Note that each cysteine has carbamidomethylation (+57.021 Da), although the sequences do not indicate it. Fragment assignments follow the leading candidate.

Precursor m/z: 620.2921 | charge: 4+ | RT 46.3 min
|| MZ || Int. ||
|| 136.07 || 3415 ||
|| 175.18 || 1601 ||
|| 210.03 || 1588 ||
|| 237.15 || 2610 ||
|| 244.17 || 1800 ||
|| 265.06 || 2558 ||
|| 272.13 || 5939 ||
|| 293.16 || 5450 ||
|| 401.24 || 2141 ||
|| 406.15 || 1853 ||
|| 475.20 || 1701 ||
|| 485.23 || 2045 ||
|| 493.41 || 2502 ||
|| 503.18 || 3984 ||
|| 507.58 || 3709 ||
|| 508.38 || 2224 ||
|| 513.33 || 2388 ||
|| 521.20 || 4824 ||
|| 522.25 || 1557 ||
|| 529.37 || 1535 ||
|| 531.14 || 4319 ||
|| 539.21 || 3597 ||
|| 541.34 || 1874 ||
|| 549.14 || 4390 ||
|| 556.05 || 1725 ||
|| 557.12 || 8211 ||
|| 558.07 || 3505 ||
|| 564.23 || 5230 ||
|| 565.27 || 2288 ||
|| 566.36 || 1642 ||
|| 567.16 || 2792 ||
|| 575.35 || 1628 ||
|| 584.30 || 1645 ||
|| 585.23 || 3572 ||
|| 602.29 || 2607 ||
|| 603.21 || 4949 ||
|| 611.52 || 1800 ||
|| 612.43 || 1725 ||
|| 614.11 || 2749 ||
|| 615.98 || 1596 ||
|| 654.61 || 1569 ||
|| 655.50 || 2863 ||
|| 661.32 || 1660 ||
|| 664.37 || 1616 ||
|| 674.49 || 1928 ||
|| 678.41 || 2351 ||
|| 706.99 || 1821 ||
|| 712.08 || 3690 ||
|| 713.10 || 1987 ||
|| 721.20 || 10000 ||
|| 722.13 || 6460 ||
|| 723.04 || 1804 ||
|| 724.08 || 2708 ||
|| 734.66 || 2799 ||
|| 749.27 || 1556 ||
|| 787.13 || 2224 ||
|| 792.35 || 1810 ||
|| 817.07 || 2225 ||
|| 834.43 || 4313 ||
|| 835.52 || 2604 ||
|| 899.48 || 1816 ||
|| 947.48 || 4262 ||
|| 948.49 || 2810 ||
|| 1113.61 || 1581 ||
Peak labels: 175.18 [y1] | 272.13 [y2] | 401.24 [y3] | 564.23 [y4] | 678.41 [y5] | 792.35 [y6] | 1113.61 [b9] | 614.11 [b10²⁺] | 664.37 [b11²⁺] | 721.20 [b12²⁺] | 787.13 [b13²⁺] | 661.32 [y5-NH3] | 655.50 [b11-H2O²⁺] | 557.12 [b9²⁺ or b14-H2O³⁺] | 136.07 [immonium Y] | 565.27 [y4 iso1]
Interpretation: DQ[Deamidated]TIRFDHVITNMNNNYEPR [55%] or DQTIRFDHVITN[Deamidated]MNNNYEPR [10%] or anything else [35%]
The site of the modification is ambiguous.

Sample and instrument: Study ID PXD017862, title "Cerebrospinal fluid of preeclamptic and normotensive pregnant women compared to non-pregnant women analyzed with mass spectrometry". Sample species: Homo sapiens. The study asks whether pregnancy-related proteins in cerebrospinal fluid are associated with preeclampsia. CSF collected at spinal anesthesia from preeclamptic women, normotensive pregnant women and non-pregnant women was compared by label-free proteomics. The digest was prepared with trypsin. MS2 spectra: HCD, acquired on Orbitrap Fusion Lumos. Expect fragment mass errors of up to 0.5 m/z.